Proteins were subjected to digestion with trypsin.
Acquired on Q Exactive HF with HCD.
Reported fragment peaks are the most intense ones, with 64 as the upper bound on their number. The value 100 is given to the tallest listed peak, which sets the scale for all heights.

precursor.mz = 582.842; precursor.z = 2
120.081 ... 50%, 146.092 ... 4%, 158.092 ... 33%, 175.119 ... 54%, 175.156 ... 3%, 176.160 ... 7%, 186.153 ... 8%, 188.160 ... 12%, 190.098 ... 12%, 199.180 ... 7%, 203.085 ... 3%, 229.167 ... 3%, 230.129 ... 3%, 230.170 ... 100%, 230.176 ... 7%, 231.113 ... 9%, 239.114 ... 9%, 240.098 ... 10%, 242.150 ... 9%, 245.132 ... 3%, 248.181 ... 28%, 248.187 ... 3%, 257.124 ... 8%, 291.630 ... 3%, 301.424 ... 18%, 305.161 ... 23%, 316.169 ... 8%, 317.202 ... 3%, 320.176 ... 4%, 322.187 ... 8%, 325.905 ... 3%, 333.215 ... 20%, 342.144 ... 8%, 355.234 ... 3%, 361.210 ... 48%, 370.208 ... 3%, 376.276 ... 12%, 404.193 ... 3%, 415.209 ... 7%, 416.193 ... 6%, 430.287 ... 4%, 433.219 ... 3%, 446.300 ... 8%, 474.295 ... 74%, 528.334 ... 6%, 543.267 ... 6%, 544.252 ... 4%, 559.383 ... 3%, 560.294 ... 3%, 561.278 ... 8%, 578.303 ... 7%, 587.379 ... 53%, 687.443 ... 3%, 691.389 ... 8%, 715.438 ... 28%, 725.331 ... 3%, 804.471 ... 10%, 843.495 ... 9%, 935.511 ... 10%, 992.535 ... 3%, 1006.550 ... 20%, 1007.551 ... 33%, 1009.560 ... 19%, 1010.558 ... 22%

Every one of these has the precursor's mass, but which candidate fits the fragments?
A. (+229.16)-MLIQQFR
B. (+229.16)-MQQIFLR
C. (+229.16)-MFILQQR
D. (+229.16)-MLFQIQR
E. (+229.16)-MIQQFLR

A, i.e. (+229.16)-MLIQQFR. b and y ions matched in the spectrum: 10 for A, 3 for B, 3 for C, 5 for D and 5 for E.

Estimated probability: 99%
Assigned peaks: y1 at 175.119, y2 at 322.187, y4 at 578.303, y5 at 691.389, y6 at 804.471, b1 at 361.210, b2 at 474.295, b3 at 587.379, b4 at 715.438, b5 at 843.495, y1-17 at 158.092, y2-17 at 305.161, y3-17 at 433.219, y4-18 at 560.294, y4-17 at 561.278, a1 at 333.215, a2 at 446.300, a3 at 559.383, a4 at 687.443, int. IQ at 242.150, int. QQ at 257.124, int. LIQ at 355.234, int. IQQ at 370.208, int. QQF at 404.193, Imm-F at 120.081, tag ion at 230.170